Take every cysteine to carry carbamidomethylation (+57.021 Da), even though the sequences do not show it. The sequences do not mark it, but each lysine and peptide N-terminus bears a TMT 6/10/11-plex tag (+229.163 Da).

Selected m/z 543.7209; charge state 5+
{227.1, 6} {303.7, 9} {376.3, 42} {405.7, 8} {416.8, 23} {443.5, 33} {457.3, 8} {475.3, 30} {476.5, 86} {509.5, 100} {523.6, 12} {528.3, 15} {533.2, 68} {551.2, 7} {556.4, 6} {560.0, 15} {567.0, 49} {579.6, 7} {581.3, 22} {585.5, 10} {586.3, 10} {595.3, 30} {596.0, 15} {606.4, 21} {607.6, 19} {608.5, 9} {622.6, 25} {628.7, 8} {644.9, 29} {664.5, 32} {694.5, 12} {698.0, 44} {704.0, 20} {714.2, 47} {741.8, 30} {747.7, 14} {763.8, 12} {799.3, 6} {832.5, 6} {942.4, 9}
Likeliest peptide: EVNKGDILVVATGQPEMVK [0.99]
Modifications: only the fixed ones | Molecular formula: C112[13C]12H211N26[15N]3O35S | Share of listed intensity explained: 46% | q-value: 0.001 | Neutral mass: 2713.568 Da
Identified fragments:
{227.1, 6}[unknown] {303.7, 9}[y3^2] {376.3, 42}[y1] {405.7, 8}[unknown] {416.8, 23}[y5^2] {443.5, 33}[unknown] {457.3, 8}[y2-H2O] {475.3, 30}[y2] {476.5, 86}[unknown] {509.5, 100}[y7^2] {523.6, 12}[unknown] {528.3, 15}[unknown] {533.2, 68}[unknown] {551.2, 7}[b6^2] {556.4, 6}[unknown] {560.0, 15}[y8^2] {567.0, 49}[unknown] {579.6, 7}[unknown] {581.3, 22}[unknown] {585.5, 10}[unknown] {586.3, 10}[y9-H2O^2] {595.3, 30}[y9^2] {596.0, 15}[unknown] {606.4, 21}[y3] {607.6, 19}[unknown] {608.5, 9}[unknown] {622.6, 25}[unknown] {628.7, 8}[unknown] {644.9, 29}[y10^2] {664.5, 32}[b8^2] {694.5, 12}[y11^2] {698.0, 44}[unknown] {704.0, 20}[unknown] {714.2, 47}[b9^2] {741.8, 30}[unknown] {747.7, 14}[unknown] {763.8, 12}[b10^2] {799.3, 6}[unknown] {832.5, 6}[y5] {942.4, 9}[b14^2]

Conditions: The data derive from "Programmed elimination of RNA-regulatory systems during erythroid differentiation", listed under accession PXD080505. The study covers Homo sapiens and Mus musculus. The study asks how the CTLH (GID) ubiquitin ligase complex, directed by YPEL5, eliminates RNA-regulatory proteins during late erythropoiesis. These runs are the 12 basic reversed-phase fractions of one TMT-multiplexed proteomics experiment on sorted blood reticulocytes, apparently comparing mice deficient in UBE2H or MAEA (CTLH pathway components) with controls. Sample conditions: material: sorted blood reticulocytes; method: TMT multiplexed, SPS-MS3 with FAIMS; fraction: BPRP fraction 10. Protease for the digest: trypsin. Fragmented by CID. The fragment scans are low resolution (about ±0.5 m/z).